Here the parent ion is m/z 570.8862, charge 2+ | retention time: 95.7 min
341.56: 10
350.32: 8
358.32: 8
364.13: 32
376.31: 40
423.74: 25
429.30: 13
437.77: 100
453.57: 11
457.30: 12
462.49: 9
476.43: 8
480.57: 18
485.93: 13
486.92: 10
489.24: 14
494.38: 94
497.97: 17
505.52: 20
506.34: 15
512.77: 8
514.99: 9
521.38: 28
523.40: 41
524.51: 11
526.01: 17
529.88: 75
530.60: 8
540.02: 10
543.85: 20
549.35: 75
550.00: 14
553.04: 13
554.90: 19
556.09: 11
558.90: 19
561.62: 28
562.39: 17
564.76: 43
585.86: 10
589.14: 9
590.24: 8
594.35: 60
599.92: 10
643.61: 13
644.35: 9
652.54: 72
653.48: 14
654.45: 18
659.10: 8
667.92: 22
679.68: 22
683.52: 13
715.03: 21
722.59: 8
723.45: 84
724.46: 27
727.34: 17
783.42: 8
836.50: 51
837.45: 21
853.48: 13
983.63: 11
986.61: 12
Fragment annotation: [(783.42, "y7"), (358.32, "b1 +[TMT6plex]-Q"), (457.30, "b2 +V"), (683.52, "b4 +LI"), (853.48, "b6 +LG"), (429.30, "a2")]
Match: [TMT6plex]-QVLILGLR
Confidence in the match: 90%
Modifications: a TMT 6/10/11-plex tag on the N-terminus
Elemental formula: C50[13C]4H98N13[15N]O12
Explained intensity: 4%
Backbone bonds with an ion: 4 of 7
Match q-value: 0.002
Protein's organism: Homo sapiens
Precursor neutral mass: 1139.758 Da
Stretches of unproven order: L5-G6, L7-R8

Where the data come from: Organism: Homo sapiens. Conditions of this sample: fraction: 2. Proteins were cut into peptides with trypsin. Spectra were recorded on Orbitrap Fusion Lumos using CID fragmentation. Fragment tolerance: 0.5 m/z.